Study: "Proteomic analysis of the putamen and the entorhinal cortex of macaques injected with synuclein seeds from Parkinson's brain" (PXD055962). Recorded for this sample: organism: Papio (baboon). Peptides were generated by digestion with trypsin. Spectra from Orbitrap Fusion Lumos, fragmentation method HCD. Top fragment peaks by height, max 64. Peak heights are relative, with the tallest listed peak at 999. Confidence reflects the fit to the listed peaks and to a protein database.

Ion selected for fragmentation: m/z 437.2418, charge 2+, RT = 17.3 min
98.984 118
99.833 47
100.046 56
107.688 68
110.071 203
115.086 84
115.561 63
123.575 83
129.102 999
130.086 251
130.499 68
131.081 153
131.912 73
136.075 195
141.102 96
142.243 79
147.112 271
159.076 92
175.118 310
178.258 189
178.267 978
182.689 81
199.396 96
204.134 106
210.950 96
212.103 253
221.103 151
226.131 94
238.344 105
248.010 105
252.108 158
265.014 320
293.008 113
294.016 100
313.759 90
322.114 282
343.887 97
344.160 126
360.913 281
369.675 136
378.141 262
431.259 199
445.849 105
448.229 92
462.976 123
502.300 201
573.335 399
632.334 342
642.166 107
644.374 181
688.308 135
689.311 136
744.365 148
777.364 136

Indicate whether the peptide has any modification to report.
Modifications to report: none.

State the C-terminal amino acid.
Lysine, symbol K.

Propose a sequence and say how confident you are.
GTAAAAAAAAK
Confidence in the match: very strong, 99%

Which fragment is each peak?
  129.102 y1-H2O
  130.086 y1-NH3
  131.081 a2
  147.112 y1
  159.076 b2
  212.103 b3-H2O
  431.259 y5
  502.300 y6
  573.335 y7
  644.374 y8

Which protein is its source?
Large ribosomal subunit protein eL14 (A0A2I3MLN8, Papio anubis), residues 150 to 160 (not unique: other genes encoding it, 1).

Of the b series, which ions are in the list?
b2.

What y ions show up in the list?
y1, y5, y6, y7 and y8.

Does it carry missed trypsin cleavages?
No missed sites.